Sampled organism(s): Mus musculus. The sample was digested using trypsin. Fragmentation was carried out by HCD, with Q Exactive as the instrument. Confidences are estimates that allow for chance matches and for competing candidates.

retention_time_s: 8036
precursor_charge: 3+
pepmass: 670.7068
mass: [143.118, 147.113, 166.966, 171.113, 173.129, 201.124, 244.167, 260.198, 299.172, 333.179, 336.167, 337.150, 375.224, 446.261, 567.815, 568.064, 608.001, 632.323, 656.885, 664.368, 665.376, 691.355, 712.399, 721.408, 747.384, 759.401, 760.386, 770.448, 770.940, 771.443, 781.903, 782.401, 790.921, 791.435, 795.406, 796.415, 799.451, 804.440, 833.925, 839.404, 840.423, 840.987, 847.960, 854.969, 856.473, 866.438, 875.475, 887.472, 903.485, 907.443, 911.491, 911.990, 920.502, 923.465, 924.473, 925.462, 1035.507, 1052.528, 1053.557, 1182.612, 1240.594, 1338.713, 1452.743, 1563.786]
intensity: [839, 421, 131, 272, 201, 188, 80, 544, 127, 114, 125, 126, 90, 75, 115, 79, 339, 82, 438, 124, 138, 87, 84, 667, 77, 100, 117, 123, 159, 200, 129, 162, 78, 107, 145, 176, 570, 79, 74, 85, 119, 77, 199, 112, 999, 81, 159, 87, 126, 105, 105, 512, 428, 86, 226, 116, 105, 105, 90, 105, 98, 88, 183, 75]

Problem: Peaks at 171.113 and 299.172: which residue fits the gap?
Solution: The separation is 128.059, consistent with glutamine (Q) at residue mass 128.059.

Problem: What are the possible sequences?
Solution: GLQNGVEGLRLIQQEDIK (0.99)

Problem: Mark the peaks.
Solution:
| m/z | ion |
|---|---|
| 143.118 | a2 |
| 147.113 | y1 |
| 171.113 | b2 |
| 260.198 | y2 |
| 299.172 | b3 |
| 375.224 | y3 |
| 632.323 | y5 |
| 656.885 | y11^2 |
| 712.399 | y12-H2O^2 |
| 721.408 | y12^2 |
| 760.386 | y6 |
| 770.940 | y13^2 |
| 771.443 | y13^2 M+1 |
| 799.451 | y14^2 |
| 847.960 | y15-NH3^2 |
| 856.473 | y15^2 |
| 911.491 | y16-H2O^2 |
| 911.990 | y16-NH3^2 |
| 920.502 | y16^2 |
Probable co-eluting peptide: VGMQQMFALGEK (2+, m/z 669.83): y3 333.179, y4 446.261, y6 664.368, y7 795.406, y8 923.465